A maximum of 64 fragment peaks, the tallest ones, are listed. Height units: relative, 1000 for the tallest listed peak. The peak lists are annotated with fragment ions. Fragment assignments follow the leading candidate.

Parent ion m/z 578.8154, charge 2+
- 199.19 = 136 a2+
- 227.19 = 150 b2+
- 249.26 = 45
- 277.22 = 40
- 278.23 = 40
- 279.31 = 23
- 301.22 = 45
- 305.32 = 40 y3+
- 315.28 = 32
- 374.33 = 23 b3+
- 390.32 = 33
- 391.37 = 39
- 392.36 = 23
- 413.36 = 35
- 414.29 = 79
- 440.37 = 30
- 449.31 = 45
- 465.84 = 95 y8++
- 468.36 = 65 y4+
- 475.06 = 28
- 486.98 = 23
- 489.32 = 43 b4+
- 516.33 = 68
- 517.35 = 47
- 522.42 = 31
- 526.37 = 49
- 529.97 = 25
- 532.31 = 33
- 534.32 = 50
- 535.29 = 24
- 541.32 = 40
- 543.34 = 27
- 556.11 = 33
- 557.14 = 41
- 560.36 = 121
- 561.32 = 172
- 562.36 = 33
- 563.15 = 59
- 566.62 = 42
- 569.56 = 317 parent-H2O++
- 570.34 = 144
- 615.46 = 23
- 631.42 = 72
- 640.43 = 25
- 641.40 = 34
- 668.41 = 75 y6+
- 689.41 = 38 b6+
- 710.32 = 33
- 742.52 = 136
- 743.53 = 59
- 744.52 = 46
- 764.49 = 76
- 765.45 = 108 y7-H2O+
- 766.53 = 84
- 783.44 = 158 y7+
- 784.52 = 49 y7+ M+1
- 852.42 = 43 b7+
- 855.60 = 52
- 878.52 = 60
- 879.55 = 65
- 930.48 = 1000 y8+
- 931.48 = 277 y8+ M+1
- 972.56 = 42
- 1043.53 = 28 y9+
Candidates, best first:
1. LLFDSLYSAK: 0.99
Formula: C55H85N11O16; Theoretical neutral mass: 1155.6176 Da; Error: -1.1 ppm; Bonds covered: 6 of 9; Precursor neutral mass: 1155.616 Da; Residues whose order the peaks leave open: S5-L6, S8-K10

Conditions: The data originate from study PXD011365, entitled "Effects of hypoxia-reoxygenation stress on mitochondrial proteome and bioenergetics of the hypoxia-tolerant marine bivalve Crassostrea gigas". Organism: Magallana gigas. Sample conditions: material: gill mitochondria; extract: phosphoprotein-enriched mitochondrial proteins. The proteins underwent trypsin digestion. Peptide fragmentation: CID. Low-resolution MS/MS; allow 0.5 m/z on fragment masses.